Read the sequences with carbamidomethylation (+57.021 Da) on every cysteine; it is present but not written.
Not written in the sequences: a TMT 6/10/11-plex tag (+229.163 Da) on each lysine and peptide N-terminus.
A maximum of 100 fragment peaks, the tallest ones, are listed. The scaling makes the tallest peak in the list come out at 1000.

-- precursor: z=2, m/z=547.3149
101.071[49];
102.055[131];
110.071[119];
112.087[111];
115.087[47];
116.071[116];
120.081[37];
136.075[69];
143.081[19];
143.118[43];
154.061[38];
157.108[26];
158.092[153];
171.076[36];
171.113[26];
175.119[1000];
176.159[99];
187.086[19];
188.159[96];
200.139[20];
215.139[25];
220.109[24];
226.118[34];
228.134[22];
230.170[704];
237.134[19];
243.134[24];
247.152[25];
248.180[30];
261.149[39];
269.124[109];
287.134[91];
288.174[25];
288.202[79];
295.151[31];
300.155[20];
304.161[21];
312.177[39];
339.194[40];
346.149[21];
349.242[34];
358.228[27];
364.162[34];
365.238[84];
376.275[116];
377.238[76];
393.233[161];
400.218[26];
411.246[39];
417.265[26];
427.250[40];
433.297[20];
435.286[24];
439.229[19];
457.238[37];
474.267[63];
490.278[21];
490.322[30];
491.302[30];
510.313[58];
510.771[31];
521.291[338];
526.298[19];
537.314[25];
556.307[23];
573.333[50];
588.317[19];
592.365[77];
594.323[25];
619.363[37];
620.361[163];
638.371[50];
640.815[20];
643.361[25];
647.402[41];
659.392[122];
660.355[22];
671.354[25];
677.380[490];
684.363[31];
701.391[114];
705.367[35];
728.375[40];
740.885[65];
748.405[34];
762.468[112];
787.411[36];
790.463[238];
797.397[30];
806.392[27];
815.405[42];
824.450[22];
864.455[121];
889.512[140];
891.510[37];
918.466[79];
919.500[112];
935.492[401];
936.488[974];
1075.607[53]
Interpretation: YQVGLER
Probability: 99%
Chemical formula: C46[13C]4H81N12[15N]O14; Monoisotopic mass: 1092.6130 Da; Mass error: +2.0 ppm; Bond coverage: 6 of 6; Protein match: Dynein heavy chain, cytoplasmic (NEMVEDRAFT_v1g241316, A7RXA1); Protein positions: 1010-1016; Species: Nematostella vectensis; Measured neutral mass: 1092.615 Da
Peak labels:
101.071 → immonium Q
102.055 → immonium E
112.087 → immonium R-NH3
136.075 → immonium Y
157.108 → y1-H2O
158.092 → y1-NH3
175.119 → y1
230.170 → tag ion
287.134 → y2-NH3
300.155 → int(GLE)
304.161 → y2
365.238 → a1
393.233 → b1
400.218 → y3-NH3
457.238 → y4-NH3
474.267 → y4
521.291 → b2
556.307 → y5-NH3
573.333 → y5
592.365 → a3
620.361 → b3
660.355 → b4-NH3
677.380 → b4
684.363 → y6-NH3
701.391 → y6
762.468 → a5
790.463 → b5
891.510 → a6
919.500 → b6

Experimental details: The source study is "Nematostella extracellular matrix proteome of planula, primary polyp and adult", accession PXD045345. Sample species: Nematostella vectensis. Sample details: material: decellularized mesoglea (extracellular matrix). The enzyme used for digestion was trypsin. Mass spectrometer: Q Exactive.